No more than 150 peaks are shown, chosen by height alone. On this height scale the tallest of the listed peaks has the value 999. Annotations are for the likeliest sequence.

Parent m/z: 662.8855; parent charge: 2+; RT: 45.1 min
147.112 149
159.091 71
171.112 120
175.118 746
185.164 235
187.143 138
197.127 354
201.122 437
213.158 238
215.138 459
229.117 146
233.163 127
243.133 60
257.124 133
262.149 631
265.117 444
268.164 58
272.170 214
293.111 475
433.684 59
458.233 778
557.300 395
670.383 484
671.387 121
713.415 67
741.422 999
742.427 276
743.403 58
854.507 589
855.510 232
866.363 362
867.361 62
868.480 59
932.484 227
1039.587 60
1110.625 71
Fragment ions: [(175.118, "y(1)"), (458.233, "y(4)"), (557.300, "y(5)"), (670.383, "y(6)"), (741.422, "y(7)"), (854.507, "y(8)"), (1039.587, "y(10)"), (1110.625, "y(11)"), (215.138, "b(2)"), (197.127, "b(2)-H2O"), (268.164, "b(3)-H2O"), (187.143, "a(2)"), (185.164, "int(IV-CO)"), (213.158, "int(IV)"), (257.124, "int(AGQ)"), (671.387, "y(6) iso1"), (742.427, "y(7) iso1"), (855.510, "y(8) iso1")]
Best candidate: LTAGQLAIVPADR [99%]
Formula: C58H101N17O18
Monoisotopic mass: 1323.7510 Da
Mass error: +4.1 ppm
Explained intensity: 63%
Backbone bonds with an ion: 8 of 12
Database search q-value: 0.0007
Neutral mass: 1323.756 Da
Residues the ladder does not order: L1-T2, G4-Q5, P10-D12

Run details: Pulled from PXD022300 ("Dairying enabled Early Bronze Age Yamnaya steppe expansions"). The sample: organism: Homo sapiens; material: dental calculus (ancient). Proteins were cut into peptides with trypsin. Measurements were performed with Q Exactive HF as the instrument.